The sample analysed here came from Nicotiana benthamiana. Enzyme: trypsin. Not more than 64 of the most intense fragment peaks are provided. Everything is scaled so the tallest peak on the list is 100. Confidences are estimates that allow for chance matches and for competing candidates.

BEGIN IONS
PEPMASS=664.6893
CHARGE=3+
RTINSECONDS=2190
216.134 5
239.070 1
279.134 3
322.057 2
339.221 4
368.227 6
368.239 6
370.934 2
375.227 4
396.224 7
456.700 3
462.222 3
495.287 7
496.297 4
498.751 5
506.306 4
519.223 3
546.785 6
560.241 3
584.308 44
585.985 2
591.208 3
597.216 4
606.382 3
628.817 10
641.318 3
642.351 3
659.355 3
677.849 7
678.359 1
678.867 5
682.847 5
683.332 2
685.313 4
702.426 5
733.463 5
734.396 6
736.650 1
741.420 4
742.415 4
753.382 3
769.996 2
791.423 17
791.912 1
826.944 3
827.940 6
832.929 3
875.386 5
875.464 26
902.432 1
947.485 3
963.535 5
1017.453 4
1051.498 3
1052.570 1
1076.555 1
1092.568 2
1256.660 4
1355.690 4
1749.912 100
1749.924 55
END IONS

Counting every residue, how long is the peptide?
Number of residues: 17.

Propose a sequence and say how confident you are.
EIPANIVYEDDKVLAFR
ID confidence: almost certain, 99%

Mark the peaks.
y15: 1749.91
y15 2+: 875.46
y13 2+: 791.42
y11 2+: 677.85
internal IPAN: 396.22
y9 2+: 546.79
y12 2+: 734.40
y8: 963.54
y6: 733.46
y4: 506.31
y14 2+: 826.94
y9: 1092.57
b14-NH3 2+: 791.91

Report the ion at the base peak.
The ion at m/z 1749.912 is y15, corresponding to the last 15 residues (PANIVYEDDKVLAFR), charge 1+.

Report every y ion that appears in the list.
y4, y6, y8, y9, y11, y12, y13, y14 and y15.

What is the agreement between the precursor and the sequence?
The theoretical m/z is 664.6861, which gives an error of +4.9 ppm.

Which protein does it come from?
14 kDa zinc-binding protein (LOC104227225, A0A1U7WSS3, Nicotiana sylvestris), residues 55 to 71 (other genes whose proteins hold it: 2).